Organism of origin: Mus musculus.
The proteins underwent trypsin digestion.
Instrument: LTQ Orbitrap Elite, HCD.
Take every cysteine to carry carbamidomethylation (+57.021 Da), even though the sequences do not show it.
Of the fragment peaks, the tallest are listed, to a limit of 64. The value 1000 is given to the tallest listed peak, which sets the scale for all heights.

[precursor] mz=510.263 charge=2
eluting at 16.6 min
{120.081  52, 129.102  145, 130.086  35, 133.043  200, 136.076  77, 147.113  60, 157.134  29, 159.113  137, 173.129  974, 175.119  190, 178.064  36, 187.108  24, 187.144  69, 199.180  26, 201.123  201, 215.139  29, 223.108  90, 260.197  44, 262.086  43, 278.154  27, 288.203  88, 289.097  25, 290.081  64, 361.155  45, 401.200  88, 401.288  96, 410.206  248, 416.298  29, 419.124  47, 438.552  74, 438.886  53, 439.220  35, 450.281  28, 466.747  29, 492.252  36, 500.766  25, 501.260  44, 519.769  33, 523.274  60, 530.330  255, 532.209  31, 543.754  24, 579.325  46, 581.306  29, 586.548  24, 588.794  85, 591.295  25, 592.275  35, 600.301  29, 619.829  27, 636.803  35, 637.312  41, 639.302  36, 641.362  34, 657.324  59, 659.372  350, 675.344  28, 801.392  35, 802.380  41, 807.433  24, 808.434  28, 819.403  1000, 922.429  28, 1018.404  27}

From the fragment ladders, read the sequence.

Precursor m/z = 510.263, charge = 2+, neutral mass = 1018.511 Da.

y ladder, starting at 19.018 for water plus a proton, read from the C-terminus:
y1 175.119: +156.101 = R
y2 288.203: +113.084 = L/I
y3 401.288: +113.085 = L/I
y4 530.330: +129.042 = E
y5 659.372: +129.042 = E
y6 819.403: +160.031 = C(+57.02)
The whole peptide (MH+) lies 200.12 above the last y ion, matching a mass that would fit L/I + S, or T + V

b ladder (N-terminus first), start = proton (1.007):
b2 201.123: +200.116 = a mass that would fit L/I + S, or T + V
b3 361.155: +160.032 = C(+57.02)

What the steps support is (200.116 Da)CEELLR; they leave the rest open. Each L may be isoleucine.

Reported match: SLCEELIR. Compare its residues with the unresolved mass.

- SL: calculated 200.116, observed 200.116
The whole peptide comes to 1018.512 Da, against 1018.511 measured.

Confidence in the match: 0.99
Annotated peaks:
ion	m/z
y1	175.119
y2	288.203
y3	401.288
y4	530.330
y5	659.372
y6	819.403
y6++	410.206
y7++	466.747
b2	201.123
b3	361.155
y5-H2O	641.362
y6-H2O	801.392
y6-NH3	802.380
y6-H2O++	401.200
a2	173.129
parent-H2O++	501.260
internal CE-CO	262.086
internal CE	290.081
internal CEE	419.124
internal LCEE	532.209
C(cam) immonium	133.043